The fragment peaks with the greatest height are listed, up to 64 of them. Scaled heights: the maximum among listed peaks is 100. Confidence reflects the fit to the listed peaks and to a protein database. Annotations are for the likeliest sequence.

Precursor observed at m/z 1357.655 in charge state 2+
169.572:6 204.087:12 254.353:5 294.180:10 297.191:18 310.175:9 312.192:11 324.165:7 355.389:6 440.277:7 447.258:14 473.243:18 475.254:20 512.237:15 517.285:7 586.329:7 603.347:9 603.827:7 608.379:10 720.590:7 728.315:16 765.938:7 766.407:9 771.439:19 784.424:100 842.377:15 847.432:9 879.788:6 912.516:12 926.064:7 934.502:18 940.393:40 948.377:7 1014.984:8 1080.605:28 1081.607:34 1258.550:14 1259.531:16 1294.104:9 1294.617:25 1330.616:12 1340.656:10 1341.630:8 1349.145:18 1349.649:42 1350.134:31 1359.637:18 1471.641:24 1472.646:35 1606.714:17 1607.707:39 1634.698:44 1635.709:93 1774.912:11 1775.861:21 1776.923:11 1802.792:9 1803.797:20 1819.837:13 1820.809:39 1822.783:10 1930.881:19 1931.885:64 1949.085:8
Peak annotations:
ion	m/z
y2 +YK	310.175
y3 +Y	473.243
y4 +L	586.329
y6 +PT	784.424
y7 +K	912.516
y9 +PA	1080.605
y15	1774.912
b6	728.315
b8 +PD	940.393
b13	1471.641
b14 +Y	1634.698
b16 +PA	1802.792
b17 +K	1930.881
y6-H2O	766.407
a14	1606.714
parent-NH3²⁺	1349.145
internal-PTL-H2O	294.180
internal-PAK	297.191
internal-PTL	312.192
internal-PTLY	475.254
internal-PAKPTL	608.379
y9 M+1	1081.607
parent-NH3²⁺ M+1	1349.649
b13 M+1	1472.646
Proposed sequence: C[+39.9949]PFPSRPDNGFVNYPAKPTLYYK 35%

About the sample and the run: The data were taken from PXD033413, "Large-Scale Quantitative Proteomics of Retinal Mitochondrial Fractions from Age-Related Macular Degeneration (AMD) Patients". The sample is from Homo sapiens. Recorded for this sample: material: retinal pigment epithelium, organelle-enriched fraction; clinical group: early AMD (Minnesota Grading System stage 2). Digested with trypsin. MS/MS acquired on Orbitrap Fusion Lumos.